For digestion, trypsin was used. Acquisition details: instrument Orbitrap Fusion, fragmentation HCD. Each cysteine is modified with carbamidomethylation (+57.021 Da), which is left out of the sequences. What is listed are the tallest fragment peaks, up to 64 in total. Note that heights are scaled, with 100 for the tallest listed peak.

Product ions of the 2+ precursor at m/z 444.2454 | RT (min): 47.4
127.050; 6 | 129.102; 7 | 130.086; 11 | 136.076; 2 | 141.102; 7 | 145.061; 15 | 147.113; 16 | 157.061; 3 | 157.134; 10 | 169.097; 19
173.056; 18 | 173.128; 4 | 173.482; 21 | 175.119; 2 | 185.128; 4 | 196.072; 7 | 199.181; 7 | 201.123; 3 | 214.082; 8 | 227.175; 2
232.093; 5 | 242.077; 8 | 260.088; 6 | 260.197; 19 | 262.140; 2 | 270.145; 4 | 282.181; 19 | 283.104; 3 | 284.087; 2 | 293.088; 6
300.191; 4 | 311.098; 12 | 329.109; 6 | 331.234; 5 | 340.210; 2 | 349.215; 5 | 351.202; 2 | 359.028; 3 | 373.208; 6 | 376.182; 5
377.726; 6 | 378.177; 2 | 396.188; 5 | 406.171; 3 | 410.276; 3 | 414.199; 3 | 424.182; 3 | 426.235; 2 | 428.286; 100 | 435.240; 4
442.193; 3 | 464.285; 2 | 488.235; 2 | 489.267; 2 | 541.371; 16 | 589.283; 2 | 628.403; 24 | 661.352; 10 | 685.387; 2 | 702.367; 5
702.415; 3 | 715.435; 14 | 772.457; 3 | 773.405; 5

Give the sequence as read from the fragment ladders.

Precursor m/z 444.2454, charge 2+, neutral mass 886.476 Da.

From the C-terminus, the y series, with water plus one proton (19.018) as its origin:
y1 147.113: +128.095 = K
y2 260.197: +113.084 = L/I
y3 331.234: +71.037 = A
y4 428.286: +97.052 = P
y5 541.371: +113.085 = L/I
y6 628.403: +87.032 = S
y7 715.435: +87.032 = S
y8 772.457: +57.022 = G
Step from the final y ion to the whole peptide (MH+): 115.03 = D

b ions, from the N-terminus, starting at a proton (1.007):
b2 173.056: +172.049 = a gap (could be D + G, in either order)
b3 260.088: +87.032 = S

DGSSIPAIK, calculated mass 886.476 Da, is the peptide that was matched. The ladders do not distinguish L from I.

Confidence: confident, 99%
Labelled peaks: 147.113 is y1, 260.197 is y2, 331.234 is y3, 428.286 is y4, 541.371 is y5, 628.403 is y6, 715.435 is y7, 772.457 is y8, 173.056 is b2, 260.088 is b3, 129.102 is y1-H2O, 130.086 is y1-NH3, 410.276 is y4-H2O, 349.215 is y7-H2O²⁺, 377.726 is y8-H2O²⁺, 242.077 is b3-H2O, 329.109 is b4-H2O, 442.193 is b5-H2O, 145.061 is a2, 232.093 is a3, 435.240 is p-H2O²⁺, 141.102 is internal PA-CO, 157.134 is internal AI-CO, 169.097 is internal PA, 173.128 is internal SI-CO, 185.128 is internal AI, 201.123 is internal SI, 282.181 is internal IPA